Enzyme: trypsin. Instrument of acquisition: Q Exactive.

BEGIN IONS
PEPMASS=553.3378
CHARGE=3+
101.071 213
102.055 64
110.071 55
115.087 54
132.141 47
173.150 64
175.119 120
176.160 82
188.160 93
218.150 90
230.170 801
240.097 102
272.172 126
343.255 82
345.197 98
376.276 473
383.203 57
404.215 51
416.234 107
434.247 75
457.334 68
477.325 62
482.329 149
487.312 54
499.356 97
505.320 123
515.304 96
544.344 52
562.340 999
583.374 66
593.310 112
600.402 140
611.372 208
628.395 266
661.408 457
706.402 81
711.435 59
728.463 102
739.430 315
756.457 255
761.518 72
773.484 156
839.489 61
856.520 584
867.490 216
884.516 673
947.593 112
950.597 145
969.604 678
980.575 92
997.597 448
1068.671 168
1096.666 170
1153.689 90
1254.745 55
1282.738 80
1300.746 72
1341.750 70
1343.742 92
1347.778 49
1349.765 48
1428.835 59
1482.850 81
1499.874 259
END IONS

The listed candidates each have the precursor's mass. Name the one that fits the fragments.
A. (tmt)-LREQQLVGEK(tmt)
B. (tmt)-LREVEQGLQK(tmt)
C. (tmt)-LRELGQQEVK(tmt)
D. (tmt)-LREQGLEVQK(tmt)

A.

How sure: near certain, 99%
Labelled peaks: 376.276 -> y1, 505.320 -> y2, 562.340 -> y3, 661.408 -> y4, 343.255 -> b1, 499.356 -> b2, 628.395 -> b3, 756.457 -> b4, 884.516 -> b5, 997.597 -> b6, 1096.666 -> b7, 1153.689 -> b8, 1282.738 -> b9, 487.312 -> y2-H2O, 482.329 -> b2-NH3, 611.372 -> b3-NH3, 739.430 -> b4-NH3, 867.490 -> b5-NH3, 434.247 -> b5-NH3++, 980.575 -> b6-NH3, 600.402 -> a3, 728.463 -> a4, 856.520 -> a5, 969.604 -> a6, 1068.671 -> a7, 1254.745 -> a9, 101.071 -> immonium Q, 102.055 -> immonium E, 230.170 -> intact tag